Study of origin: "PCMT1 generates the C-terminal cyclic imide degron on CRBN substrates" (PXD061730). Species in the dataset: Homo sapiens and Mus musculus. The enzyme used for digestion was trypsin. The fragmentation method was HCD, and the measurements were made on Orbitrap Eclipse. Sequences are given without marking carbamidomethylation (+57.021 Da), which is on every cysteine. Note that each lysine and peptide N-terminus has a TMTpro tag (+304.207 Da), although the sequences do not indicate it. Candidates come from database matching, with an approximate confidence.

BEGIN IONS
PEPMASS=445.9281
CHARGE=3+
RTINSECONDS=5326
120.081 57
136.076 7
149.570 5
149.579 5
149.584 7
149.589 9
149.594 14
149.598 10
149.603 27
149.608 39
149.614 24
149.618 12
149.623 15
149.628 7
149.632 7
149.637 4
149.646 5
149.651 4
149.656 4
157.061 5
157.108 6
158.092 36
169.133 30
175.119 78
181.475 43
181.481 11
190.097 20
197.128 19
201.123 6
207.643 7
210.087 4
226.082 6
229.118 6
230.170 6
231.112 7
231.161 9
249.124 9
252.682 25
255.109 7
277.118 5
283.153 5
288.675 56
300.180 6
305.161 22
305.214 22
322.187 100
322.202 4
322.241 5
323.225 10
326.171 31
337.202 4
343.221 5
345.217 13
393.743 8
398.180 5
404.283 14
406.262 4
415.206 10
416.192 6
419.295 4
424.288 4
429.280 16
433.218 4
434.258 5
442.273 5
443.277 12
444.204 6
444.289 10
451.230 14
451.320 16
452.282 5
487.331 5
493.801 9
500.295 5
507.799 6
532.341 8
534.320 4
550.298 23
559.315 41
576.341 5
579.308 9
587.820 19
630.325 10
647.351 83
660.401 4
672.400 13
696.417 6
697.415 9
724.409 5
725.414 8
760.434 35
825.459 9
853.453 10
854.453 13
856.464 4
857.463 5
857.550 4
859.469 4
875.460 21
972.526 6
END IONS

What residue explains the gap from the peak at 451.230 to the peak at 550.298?
The gap comes to 99.068. The residue that fits is valine (V), residue mass 99.068.

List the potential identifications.
RDIPVEFR
Est. probability: 99%

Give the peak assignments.
175.119 = y1; 322.187 = y2; 451.230 = y3; 550.298 = y4; 647.351 = y5; 760.434 = y6; 875.460 = y7; 231.161 = b1(2+); 576.341 = b2; 288.675 = b2(2+); 345.217 = b3(2+); 393.743 = b4(2+); 443.277 = b5(2+); 507.799 = b6(2+); 157.108 = y1-H2O; 158.092 = y1-NH3; 305.161 = y2-NH3; 433.218 = y3-H2O; 630.325 = y5-NH3; 559.315 = b2-NH3; 672.400 = b3-NH3; 169.133 = PV-CO internal; 197.128 = PV internal; 201.123 = DI-CO internal; 229.118 = DI internal; 249.124 = EF-CO internal; 277.118 = EF internal; 326.171 = DIP internal; 120.081 = F immonium; 305.214 = whole tag

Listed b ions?
b1, b2, b3, b4, b5 and b6.

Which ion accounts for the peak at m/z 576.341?
m/z 576.341 is due to b2, that is, the first 2 residues (RD), charge 1+.

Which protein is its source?
Inter-alpha-trypsin inhibitor heavy chain H5 (Itih5, Q8BJD1, Mus musculus), residues 543 to 550.

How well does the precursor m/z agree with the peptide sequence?
The calculated m/z comes out at 445.9283, for an error of -0.5 ppm.